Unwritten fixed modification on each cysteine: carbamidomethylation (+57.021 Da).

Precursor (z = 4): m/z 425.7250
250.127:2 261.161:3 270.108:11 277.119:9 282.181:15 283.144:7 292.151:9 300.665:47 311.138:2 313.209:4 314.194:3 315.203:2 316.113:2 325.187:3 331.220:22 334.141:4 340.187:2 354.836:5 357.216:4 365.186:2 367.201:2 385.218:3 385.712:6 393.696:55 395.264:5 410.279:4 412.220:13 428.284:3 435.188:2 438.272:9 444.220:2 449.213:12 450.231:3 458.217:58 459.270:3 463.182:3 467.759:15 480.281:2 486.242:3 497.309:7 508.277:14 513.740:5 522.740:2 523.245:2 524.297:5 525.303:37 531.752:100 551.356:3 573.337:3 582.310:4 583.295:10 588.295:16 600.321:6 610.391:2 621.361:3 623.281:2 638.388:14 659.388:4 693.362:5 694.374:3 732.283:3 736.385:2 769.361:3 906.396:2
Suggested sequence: DKPAILFEGEPGDRR, 0.99
PTMs: none | Elemental formula: C74H118N22O24 | Precursor error: +1.2 ppm | Bond coverage: 8 of 14 | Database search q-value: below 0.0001 | Taxon: Myxococcus xanthus | Neutral mass: 1698.871 Da
Assignments:
mz,ion
331.220,y2
600.321,y5
300.665,y5 2+
365.186,y6 2+
393.696,y7 2+
458.217,y8 2+
531.752,y9 2+
354.836,y9 3+
588.295,y10 2+
412.220,b4
525.303,b5
638.388,b6
313.209,y2-H2O
314.194,y2-NH3
486.242,y4-NH3
582.310,y5-H2O
583.295,y5-NH3
292.151,y5-NH3 2+
769.361,y7-NH3
449.213,y8-H2O 2+
508.277,b5-NH3
621.361,b6-NH3
497.309,a5
610.391,a6
261.161,internal LF
270.108,internal PGD
277.119,internal FE
282.181,internal PAI
316.113,internal EGE
334.141,internal FEG
395.264,internal PAIL
410.279,internal KPAI
463.182,internal FEGE

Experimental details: Sample from Myxococcus xanthus DK 1622. Sample conditions: strain: DK1622 background; material: cells. Proteolysis was carried out with trypsin. Run on Orbitrap Exploris 480, fragmented with HCD.